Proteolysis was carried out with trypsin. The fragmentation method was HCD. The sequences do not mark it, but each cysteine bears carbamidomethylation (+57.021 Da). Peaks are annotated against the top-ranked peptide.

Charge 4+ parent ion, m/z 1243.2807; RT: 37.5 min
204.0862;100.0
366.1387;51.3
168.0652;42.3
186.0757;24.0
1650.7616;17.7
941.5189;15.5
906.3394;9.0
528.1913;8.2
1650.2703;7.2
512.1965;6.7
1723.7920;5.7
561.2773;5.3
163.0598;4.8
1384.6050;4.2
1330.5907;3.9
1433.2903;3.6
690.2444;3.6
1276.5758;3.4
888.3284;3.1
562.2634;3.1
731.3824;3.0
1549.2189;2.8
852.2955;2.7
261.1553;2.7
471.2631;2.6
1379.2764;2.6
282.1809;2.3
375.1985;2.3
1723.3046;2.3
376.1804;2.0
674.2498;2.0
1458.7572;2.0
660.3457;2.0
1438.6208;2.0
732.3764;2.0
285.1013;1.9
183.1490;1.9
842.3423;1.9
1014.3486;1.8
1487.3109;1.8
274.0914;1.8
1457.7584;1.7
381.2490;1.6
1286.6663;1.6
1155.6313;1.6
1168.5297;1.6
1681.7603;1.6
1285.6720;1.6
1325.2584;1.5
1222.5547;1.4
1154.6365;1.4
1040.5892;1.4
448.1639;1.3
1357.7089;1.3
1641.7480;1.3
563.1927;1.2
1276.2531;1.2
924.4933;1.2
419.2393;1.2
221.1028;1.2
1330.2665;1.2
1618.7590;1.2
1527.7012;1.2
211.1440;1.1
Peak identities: none made
ID: not identified
Observed mass: 4969.094 Da